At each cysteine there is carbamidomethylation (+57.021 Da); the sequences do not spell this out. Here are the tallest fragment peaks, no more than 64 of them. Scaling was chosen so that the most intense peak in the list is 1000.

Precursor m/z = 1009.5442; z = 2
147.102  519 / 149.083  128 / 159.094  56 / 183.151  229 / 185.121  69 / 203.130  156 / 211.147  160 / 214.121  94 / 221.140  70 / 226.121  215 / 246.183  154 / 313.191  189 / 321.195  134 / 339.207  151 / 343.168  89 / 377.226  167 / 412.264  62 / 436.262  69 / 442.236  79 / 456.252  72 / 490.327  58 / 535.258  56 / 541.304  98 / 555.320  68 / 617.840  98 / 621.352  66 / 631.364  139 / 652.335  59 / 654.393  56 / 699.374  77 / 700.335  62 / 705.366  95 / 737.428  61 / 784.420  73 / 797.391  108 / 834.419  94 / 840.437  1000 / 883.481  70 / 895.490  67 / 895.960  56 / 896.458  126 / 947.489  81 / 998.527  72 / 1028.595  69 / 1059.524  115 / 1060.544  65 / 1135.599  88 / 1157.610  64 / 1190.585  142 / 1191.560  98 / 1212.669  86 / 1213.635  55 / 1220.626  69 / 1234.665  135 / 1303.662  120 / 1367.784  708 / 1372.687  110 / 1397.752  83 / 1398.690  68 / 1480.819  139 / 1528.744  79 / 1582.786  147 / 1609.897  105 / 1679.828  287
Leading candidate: LPQPPICTIDVYMIMVK (confidence 0.99)
Mass error: +14.3 ppm | Explained intensity: 34% | Cleavages seen: 11 of 16 | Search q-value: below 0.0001 | Measured neutral mass: 2017.074 Da | Residues whose order the peaks leave open: L1-P2, P5-I6, T8-I9, M13-I14, V16-K17
Assignments:
183.151 a2
211.147 b2
246.183 y2
321.195 b3-H2O
339.207 b3
377.226 y3
436.262 b4
621.352 y5
784.420 y6
840.437 y14++
883.481 y7
895.960 y15-NH3++
998.527 y8
1135.599 b10
1212.669 y10
1234.665 b11
1372.687 y11
1397.752 b12

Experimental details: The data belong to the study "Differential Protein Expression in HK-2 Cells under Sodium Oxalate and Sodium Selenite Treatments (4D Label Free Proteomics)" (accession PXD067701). Sample species: Homo sapiens. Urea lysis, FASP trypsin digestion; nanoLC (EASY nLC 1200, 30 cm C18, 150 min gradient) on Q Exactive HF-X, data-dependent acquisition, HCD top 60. Recorded for this sample: strain: HK-2; material: cells. enzyme=trypsin. The method of fragmentation was HCD.